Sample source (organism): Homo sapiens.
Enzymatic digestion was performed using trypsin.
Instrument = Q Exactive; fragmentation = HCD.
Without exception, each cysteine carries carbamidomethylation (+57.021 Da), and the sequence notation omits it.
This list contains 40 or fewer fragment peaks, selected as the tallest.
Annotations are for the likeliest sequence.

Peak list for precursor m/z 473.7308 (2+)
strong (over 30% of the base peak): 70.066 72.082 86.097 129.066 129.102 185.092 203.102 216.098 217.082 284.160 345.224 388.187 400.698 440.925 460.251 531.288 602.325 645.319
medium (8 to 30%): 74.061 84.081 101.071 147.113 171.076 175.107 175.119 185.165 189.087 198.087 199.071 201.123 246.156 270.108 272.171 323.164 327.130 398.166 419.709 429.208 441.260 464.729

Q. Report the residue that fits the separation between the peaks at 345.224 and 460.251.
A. That is a gap of 115.027, so it matches aspartate (D) (residue mass 115.027).

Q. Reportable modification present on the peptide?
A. None.

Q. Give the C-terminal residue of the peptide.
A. Arginine, i.e. R.

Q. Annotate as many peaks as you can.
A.
imm. V: 72.08
a2: 101.07
b2: 129.07
y1: 175.12
internal-SE-CO: 189.09
b3-H2O: 198.09
internal-SE-H2O: 199.07
b3: 216.10
internal-SE: 217.08
y2: 246.16
b4-H2O: 327.13
y3: 345.22
b5-H2O: 398.17
y8-H2O²⁺: 400.70
y9-H2O²⁺: 429.21
y4: 460.25
p-H2O²⁺: 464.73
y5: 531.29
y6: 602.33

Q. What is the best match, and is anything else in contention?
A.
1. AGSEAADVAR (confident, 99%)

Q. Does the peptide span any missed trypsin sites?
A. No missed sites.

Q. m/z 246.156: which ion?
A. For m/z 246.156, the assignment is y2: the last 2 residues (AR), charge 1+.